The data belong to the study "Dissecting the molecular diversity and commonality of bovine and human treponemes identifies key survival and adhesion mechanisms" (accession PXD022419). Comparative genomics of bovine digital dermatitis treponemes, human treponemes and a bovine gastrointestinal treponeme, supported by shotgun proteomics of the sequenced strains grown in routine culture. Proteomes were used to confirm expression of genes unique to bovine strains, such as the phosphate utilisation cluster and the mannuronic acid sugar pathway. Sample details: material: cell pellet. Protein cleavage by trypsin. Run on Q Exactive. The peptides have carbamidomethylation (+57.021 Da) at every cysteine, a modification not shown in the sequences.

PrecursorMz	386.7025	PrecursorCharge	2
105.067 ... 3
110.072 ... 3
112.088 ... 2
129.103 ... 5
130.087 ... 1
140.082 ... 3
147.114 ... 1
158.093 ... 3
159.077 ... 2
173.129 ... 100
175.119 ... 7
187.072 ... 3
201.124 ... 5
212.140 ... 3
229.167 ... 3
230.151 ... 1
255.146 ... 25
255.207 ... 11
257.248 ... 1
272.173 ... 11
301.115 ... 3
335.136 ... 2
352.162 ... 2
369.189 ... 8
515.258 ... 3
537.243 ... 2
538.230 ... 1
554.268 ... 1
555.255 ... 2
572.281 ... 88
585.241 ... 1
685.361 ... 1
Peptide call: SIGENPR - very strong, 99%
Mods: none | Monoisotopic mass: 771.3875 Da | Cleavages seen: 5 of 6 | Order not shown by the fragments: E4-N5
Assignments: imm R-NH3 = 112.09, y(1)-NH3 = 158.09, internal-GE-CO = 159.08, a(2) = 173.13, y(1) = 175.12, internal-GE = 187.07, b(2) = 201.12, a(3) = 230.15, y(2)-NH3 = 255.15, y(2) = 272.17, internal-GEN = 301.12, y(3)-NH3 = 369.19, y(4) = 515.26, y(5)-H2O = 554.27, y(5)-NH3 = 555.26, y(5) = 572.28, y(6) = 685.36